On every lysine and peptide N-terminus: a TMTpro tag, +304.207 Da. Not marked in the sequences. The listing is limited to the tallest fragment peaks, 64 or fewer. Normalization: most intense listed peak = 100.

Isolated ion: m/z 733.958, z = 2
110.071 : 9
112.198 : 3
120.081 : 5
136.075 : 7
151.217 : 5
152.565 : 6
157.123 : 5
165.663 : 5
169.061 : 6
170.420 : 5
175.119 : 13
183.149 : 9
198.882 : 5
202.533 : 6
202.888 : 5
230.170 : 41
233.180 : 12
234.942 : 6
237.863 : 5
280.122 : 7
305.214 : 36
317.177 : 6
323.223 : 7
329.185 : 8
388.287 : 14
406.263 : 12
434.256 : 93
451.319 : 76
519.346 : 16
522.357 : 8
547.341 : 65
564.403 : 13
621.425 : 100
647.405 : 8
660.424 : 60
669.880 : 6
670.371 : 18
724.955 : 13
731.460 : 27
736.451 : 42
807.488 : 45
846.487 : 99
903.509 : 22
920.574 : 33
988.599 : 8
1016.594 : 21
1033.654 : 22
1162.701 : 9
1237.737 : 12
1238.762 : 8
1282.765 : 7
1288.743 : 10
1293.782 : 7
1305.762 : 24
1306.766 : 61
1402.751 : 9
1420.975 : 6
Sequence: EIIADGLK
Est. probability: 99%
Mods: only the fixed ones
Chemical formula: C54[13C]14H117N11[15N]4O19
Calculated mass: 1465.9001 Da
Matched intensity: 67%
Protein match: Titin (Ttn, A2ASS6)
Assigned peaks:
621.425: y3
846.487: b5
434.256: b1
451.319: y1
547.341: b2
660.424: b3
807.488: y5
736.451: y4
305.214: tag ion
920.574: y6
731.460: b4
903.509: b6
1033.654: y7
1016.594: b7
519.346: a2
724.955: prec-H2O++
564.403: y2
406.263: a1
988.599: a7

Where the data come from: Source organism: Mus musculus. The peptides come from proteins digested with trypsin. The instrument was Orbitrap Fusion Lumos.